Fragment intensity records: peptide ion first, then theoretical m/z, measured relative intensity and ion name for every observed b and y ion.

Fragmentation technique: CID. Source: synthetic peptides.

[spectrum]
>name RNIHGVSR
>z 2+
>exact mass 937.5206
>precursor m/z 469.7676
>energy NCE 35
Peak m/z|RelativeIntensity|Ion
175.119|53.5|y1
261.151|19.6|b4 2+
262.151|9.4|y2
271.151|10.5|b2
278.154|10.1|y5 2+
289.662|42.4|b5 2+
334.696|42.5|y6 2+
339.196|39.3|b6 2+
361.219|10.1|y3
382.712|31.6|b7 2+
384.235|26.7|b3
391.717|34.0|y7 2+
418.241|31.9|y4
521.294|45.5|b4
555.300|33.2|y5
578.316|23.7|b5
668.384|46.1|y6
677.384|42.0|b6
764.416|38.8|b7
782.427|100.0|y7

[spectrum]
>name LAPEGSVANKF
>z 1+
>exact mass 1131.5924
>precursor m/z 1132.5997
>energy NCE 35
Peak m/z|RelativeIntensity|Ion
408.224|1.0|y3
411.224|0.5|b4
468.245|0.8|b5
479.261|4.0|y4
555.277|1.3|b6
578.330|3.0|y5
654.346|5.4|b7
665.362|1.7|y6
722.383|13.1|y7
725.383|6.8|b8
839.426|6.7|b9
851.426|1.2|y8
948.479|100.0|y9
967.521|19.6|b10
1019.516|3.0|y10

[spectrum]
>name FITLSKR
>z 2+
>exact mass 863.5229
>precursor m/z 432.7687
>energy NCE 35
Peak m/z|RelativeIntensity|Ion
175.119|6.4|y1
252.169|0.4|y4 2+
261.160|17.7|b2
302.692|24.9|y5 2+
303.214|24.9|y2
359.235|6.5|y6 2+
362.207|7.6|b3
390.246|19.8|y3
475.292|1.5|b4
503.330|14.4|y4
562.324|1.7|b5
604.378|100.0|y5
690.419|1.7|b6
717.462|4.2|y6

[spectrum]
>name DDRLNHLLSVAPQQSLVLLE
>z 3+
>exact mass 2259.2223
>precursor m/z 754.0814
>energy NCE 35
Peak m/z|RelativeIntensity|Ion
231.061|0.1|b2
261.145|5.1|y2
307.648|0.1|b5 2+
374.229|4.3|y3
376.178|0.3|b6 2+
387.162|0.1|b3
432.720|1.4|b7 2+
473.297|2.0|y4
489.262|2.8|b8 2+
500.246|0.1|b4
532.778|1.7|b9 2+
582.312|4.1|b10 2+
586.381|0.7|y5
614.289|0.4|b5
617.831|15.6|b11 2+
666.357|3.9|b12 2+
673.413|1.3|y6
730.386|2.4|b13 2+
794.416|4.9|b14 2+
801.472|0.6|y7
837.932|2.7|b15 2+
864.432|0.3|b7
880.999|0.9|y16 2+
894.474|16.1|b16 2+
929.530|0.6|y8
937.541|0.3|y17 2+
944.008|72.0|b17 2+
977.516|0.6|b8
1000.550|100.0|b18 2+
1015.591|0.2|y18 2+
1026.583|8.6|y9
1057.092|43.3|b19 2+
1064.548|0.2|b9
1073.105|0.1|y19 2+
1097.620|5.3|y10
1163.617|0.5|b10
1196.688|0.2|y11
1234.654|0.4|b11
1283.721|0.7|y12
1331.707|0.1|b12
1396.805|0.1|y13

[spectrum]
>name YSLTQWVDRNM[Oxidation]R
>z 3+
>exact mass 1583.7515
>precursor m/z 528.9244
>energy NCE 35
Peak m/z|RelativeIntensity|Ion
175.119|0.7|y1
251.103|8.9|b2
296.653|0.9|y4 2+
322.154|0.3|y2
354.166|1.4|y5 2+
364.187|0.6|b3
403.701|2.3|y6 2+
436.197|0.3|y3
465.234|1.7|b4
496.740|4.4|y7 2+
560.769|9.1|y8 2+
575.288|0.6|b9 2+
592.298|0.8|y4
593.293|0.8|b5
611.293|42.8|y9 2+
632.309|0.2|b10 2+
667.835|100.0|y10 2+
705.827|0.2|b11 2+
707.325|1.0|y5
711.351|39.1|y11 2+
779.372|0.2|b6
806.394|0.1|y6
878.441|0.2|b7
993.468|0.2|b8
1149.569|0.1|b9

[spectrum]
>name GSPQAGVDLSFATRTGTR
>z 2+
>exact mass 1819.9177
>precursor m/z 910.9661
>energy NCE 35
Peak m/z|RelativeIntensity|Ion
276.167|1.8|y2
333.188|2.4|y3
370.172|2.1|b4
434.236|12.3|y4
441.209|6.7|b5
498.231|6.2|b6
555.307|97.8|y10 2+
590.337|3.4|y5
597.299|7.6|b7
612.820|12.7|y11 2+
662.354|2.6|y12 2+
690.865|9.5|y13 2+
691.385|7.2|y6
694.352|17.7|b14 2+
712.326|12.4|b8
726.384|7.0|y14 2+
762.422|6.0|y7
773.386|1.7|b16 2+
790.413|6.1|y15 2+
823.910|2.5|b17 2+
825.410|7.2|b9
838.939|60.1|y16 2+
882.455|8.1|y17 2+
996.522|7.3|y9
1059.510|1.9|b11
1109.606|100.0|y10
1224.633|6.9|y11
1231.595|0.5|b13
1323.702|1.0|y12
1380.723|3.5|y13
1387.696|9.7|b14
1451.760|2.4|y14
1488.744|3.8|b15
1545.766|2.0|b16
1579.819|0.2|y15
1646.813|7.0|b17
1676.871|0.7|y16

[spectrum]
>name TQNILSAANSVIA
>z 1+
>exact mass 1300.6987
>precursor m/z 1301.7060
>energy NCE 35
Peak m/z|RelativeIntensity|Ion
457.241|0.5|b4
503.282|0.8|y5
570.325|4.1|b5
574.320|1.6|y6
645.357|3.1|y7
657.357|4.1|b6
728.394|6.4|b7
732.389|4.7|y8
799.431|9.4|b8
845.473|3.3|y9
913.474|10.4|b9
958.557|6.9|y10
1000.506|17.1|b10
1072.600|1.2|y11
1099.574|66.1|b11
1200.658|1.2|y12
1212.658|100.0|b12

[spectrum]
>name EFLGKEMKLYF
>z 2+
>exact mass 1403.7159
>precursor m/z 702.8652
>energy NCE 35
Peak m/z|RelativeIntensity|Ion
277.118|32.0|b2
288.163|0.4|b5 2+
329.150|50.0|y2
351.188|1.2|y5 2+
390.202|12.0|b3
418.205|1.6|b7 2+
442.234|5.6|y3
447.224|4.7|b4
482.252|17.0|b8 2+
508.268|8.6|y8 2+
564.810|61.6|y9 2+
570.329|19.3|y4
575.319|16.0|b5
620.326|100.0|b10 2+
638.344|34.6|y10 2+
830.412|17.3|y6
835.402|17.2|b7
958.507|9.6|y7
963.497|39.2|b8
1015.528|47.1|y8
1076.581|37.9|b9
1128.612|15.7|y9
1239.644|10.6|b10
1275.681|0.8|y10

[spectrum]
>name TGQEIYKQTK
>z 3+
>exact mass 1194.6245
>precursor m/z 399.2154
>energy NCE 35
Peak m/z|RelativeIntensity|Ion
147.113|2.0|y1
159.076|6.0|b2
248.160|0.9|y2
287.135|1.8|b3
334.192|4.3|y5 2+
376.219|5.7|y3
416.178|5.5|b4
455.256|8.9|y7 2+
474.743|3.7|b8 2+
504.314|3.4|y4
519.285|35.8|y8 2+
525.267|4.8|b9 2+
547.796|100.0|y9 2+
667.377|3.2|y5
692.325|0.2|b6
780.461|1.1|y6
820.420|0.2|b7
909.504|0.4|y7
948.479|0.5|b8

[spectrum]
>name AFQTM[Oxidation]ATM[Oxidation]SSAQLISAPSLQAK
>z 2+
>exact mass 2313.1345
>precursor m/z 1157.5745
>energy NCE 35
Peak m/z|RelativeIntensity|Ion
346.208|1.1|y3
347.171|0.2|b3
448.219|0.5|b4
459.293|1.5|y4
546.325|1.2|y5
595.254|0.9|b5
643.377|76.5|y6
666.292|1.7|b6
714.414|26.0|y7
767.339|1.7|b7
801.446|100.0|y8
860.451|0.5|y17 2+
914.375|30.1|b8
914.531|30.1|y9
933.969|1.9|y18 2+
984.492|3.6|y19 2+
1001.407|3.2|b9
1027.615|16.1|y10
1048.522|3.2|y20 2+
1088.439|2.1|b10
1122.056|1.1|y21 2+
1159.476|0.2|b11
1226.710|9.6|y12
1287.534|10.7|b12
1313.742|8.1|y13
1400.618|31.3|b13
1400.774|31.3|y14
1513.703|60.8|b14
1547.810|4.6|y15
1600.734|15.2|b15
1648.857|8.1|y16
1671.772|48.9|b16
1719.895|5.2|y17
1768.824|0.8|b17
1855.856|1.5|b18
1866.930|1.7|y18
1968.941|4.2|b19

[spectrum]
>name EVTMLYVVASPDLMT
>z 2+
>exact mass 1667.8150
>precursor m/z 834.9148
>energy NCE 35
Peak m/z|RelativeIntensity|Ion
251.106|1.2|y2
330.166|2.2|b3
364.190|1.4|y3
461.206|3.5|b4
479.217|1.7|y4
574.291|13.4|b5
576.270|50.1|y5
663.302|99.9|y6
734.339|48.0|y7
737.354|49.0|b6
836.422|0.2|b7
932.476|34.3|y9
935.491|48.7|b8
1006.528|100.0|b9
1093.560|36.9|b10
1095.539|19.1|y10
1190.613|1.4|b11
1208.623|6.4|y11
1305.640|2.4|b12
1339.664|4.9|y12
1418.724|12.5|b13
1440.711|1.3|y13
1539.780|2.3|y14
1549.764|1.1|b14

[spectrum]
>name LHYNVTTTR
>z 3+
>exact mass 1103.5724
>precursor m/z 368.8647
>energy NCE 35
Peak m/z|RelativeIntensity|Ion
126.079|0.8|b2 2+
175.119|19.8|y1
189.111|2.8|y3 2+
207.610|1.2|b3 2+
239.635|25.2|y4 2+
251.150|12.3|b2
264.632|2.9|b4 2+
276.167|8.2|y2
289.169|6.0|y5 2+
314.166|44.3|b5 2+
346.190|1.9|y6 2+
364.690|0.3|b6 2+
377.214|82.9|y3
414.214|2.0|b3
415.214|3.9|b7 2+
427.722|0.9|y7 2+
465.738|35.3|b8 2+
478.262|100.0|y4
496.251|10.8|y8 2+
528.257|32.3|b4
577.330|0.6|y5
627.325|32.5|b5
728.373|2.5|b6

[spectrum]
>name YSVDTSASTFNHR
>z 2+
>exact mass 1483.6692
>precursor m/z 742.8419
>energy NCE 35
Peak m/z|RelativeIntensity|Ion
251.103|8.4|b2
312.178|13.2|y2
350.171|2.8|b3
381.188|2.1|y6 2+
416.707|2.5|y7 2+
426.221|22.8|y3
460.223|4.9|y8 2+
465.198|22.5|b4
510.746|35.4|y9 2+
566.246|10.0|b5
568.260|36.4|y10 2+
573.289|35.3|y4
617.794|45.0|y11 2+
653.278|12.1|b6
661.310|32.2|y12 2+
674.337|42.0|y5
724.315|63.5|b7
761.369|100.0|y6
811.347|4.1|b8
832.406|73.4|y7
912.395|1.5|b9
919.438|88.4|y8
1020.486|79.0|y9
1059.463|2.9|b10
1135.513|38.2|y10
1173.506|2.3|b11
1234.581|5.0|y11
1310.565|11.2|b12
1321.613|0.8|y12